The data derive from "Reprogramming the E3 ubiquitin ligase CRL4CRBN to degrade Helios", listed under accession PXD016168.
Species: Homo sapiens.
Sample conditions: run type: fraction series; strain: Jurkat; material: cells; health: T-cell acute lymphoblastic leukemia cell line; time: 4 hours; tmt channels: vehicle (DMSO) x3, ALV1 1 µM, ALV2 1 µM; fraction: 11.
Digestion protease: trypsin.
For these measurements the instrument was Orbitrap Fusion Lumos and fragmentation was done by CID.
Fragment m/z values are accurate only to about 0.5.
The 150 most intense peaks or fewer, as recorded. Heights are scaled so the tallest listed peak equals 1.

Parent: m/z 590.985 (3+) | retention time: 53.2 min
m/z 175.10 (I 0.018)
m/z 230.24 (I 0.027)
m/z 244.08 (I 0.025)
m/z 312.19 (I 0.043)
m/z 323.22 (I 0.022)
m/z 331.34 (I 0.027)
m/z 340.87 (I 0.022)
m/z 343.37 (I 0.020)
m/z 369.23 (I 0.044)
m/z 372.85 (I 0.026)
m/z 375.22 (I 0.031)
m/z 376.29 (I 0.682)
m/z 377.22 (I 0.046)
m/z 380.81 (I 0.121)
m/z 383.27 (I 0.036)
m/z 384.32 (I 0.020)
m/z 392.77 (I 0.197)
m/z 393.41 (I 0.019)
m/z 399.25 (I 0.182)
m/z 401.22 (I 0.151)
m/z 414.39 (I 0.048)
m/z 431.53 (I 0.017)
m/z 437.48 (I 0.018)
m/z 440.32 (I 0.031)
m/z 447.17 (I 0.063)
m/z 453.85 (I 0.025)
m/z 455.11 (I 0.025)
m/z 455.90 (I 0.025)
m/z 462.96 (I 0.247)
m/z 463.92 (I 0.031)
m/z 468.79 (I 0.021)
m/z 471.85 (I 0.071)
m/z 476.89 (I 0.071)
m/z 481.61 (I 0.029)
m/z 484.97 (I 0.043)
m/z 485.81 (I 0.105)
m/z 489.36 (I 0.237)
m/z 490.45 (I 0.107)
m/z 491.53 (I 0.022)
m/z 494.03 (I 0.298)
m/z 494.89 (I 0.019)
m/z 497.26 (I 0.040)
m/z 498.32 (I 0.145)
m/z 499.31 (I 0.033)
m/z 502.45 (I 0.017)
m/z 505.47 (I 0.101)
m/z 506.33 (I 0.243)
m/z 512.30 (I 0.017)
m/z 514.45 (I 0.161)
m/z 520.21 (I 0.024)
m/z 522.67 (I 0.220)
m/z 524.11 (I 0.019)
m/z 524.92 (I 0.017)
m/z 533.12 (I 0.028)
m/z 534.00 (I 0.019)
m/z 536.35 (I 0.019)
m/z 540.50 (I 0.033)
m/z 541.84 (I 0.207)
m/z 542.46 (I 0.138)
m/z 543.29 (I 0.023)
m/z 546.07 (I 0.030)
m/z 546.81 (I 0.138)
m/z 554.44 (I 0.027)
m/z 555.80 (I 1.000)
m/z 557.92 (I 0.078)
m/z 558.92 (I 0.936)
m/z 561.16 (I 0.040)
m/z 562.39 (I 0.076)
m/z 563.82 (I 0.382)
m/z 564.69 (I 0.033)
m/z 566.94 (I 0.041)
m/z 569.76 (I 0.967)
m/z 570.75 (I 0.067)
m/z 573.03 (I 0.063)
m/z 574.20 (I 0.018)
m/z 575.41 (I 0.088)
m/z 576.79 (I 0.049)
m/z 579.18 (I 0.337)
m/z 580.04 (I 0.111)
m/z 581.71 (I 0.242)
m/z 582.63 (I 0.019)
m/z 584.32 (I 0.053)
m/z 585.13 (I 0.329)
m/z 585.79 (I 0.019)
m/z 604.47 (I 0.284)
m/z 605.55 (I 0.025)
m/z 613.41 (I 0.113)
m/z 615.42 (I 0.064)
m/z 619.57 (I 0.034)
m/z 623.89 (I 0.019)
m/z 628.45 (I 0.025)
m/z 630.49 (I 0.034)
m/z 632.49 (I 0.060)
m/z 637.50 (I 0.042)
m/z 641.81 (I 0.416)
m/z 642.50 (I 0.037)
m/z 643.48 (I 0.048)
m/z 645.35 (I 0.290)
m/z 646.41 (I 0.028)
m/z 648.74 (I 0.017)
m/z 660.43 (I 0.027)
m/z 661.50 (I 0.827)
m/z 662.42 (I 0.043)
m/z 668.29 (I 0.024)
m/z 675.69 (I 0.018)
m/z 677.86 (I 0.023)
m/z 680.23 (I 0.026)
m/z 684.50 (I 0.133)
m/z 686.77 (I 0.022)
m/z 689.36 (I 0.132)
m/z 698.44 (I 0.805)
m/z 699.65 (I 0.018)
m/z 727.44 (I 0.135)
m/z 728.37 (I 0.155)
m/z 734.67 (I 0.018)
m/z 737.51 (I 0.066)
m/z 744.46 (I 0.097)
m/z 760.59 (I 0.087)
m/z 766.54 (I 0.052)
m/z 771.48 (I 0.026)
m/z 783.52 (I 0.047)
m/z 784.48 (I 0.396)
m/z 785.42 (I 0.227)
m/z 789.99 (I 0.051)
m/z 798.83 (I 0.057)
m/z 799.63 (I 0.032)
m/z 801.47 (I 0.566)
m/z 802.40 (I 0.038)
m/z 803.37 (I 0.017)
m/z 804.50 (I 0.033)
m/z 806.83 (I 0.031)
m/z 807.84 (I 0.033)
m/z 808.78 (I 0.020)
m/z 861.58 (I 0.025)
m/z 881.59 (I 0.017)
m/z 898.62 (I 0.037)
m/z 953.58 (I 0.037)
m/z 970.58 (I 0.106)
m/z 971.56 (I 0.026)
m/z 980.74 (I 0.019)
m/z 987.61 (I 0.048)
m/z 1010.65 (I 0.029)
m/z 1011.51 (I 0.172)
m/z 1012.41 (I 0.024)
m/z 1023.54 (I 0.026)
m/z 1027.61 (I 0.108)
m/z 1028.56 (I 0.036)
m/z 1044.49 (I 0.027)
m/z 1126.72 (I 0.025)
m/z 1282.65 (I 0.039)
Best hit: REVDDLGPEVGDIK(tmt)
Certainty: 95%
Modified residues: a TMT 6/10/11-plex tag on K14 | Elemental formula: C73[13C]4H128N19[15N]O27 | Cleavages seen: 8 of 13 | Source protein: ATP-dependent RNA helicase DHX15 (DHX15, O43143) | Location: 371-384 | Measured neutral mass: 1769.933 Da
Matched peaks:
376.29: y1
377.22: y1 isotope
380.81: y5²⁺
489.36: y2
494.03: y7²⁺
506.33: b9²⁺
522.67: y8²⁺
546.81: b10-H2O²⁺
555.80: b10²⁺
575.41: b11-H2O²⁺
579.18: y9²⁺
585.13: precursor-H2O³⁺
604.47: y3
605.55: y3 isotope
641.81: b12²⁺
643.48: y4-H2O
661.50: y4
662.42: y4 isotope
689.36: b13-H2O²⁺
698.44: b13²⁺
728.37: b6
760.59: y5
1011.51: b9
1012.41: b9 isotope
1282.65: b12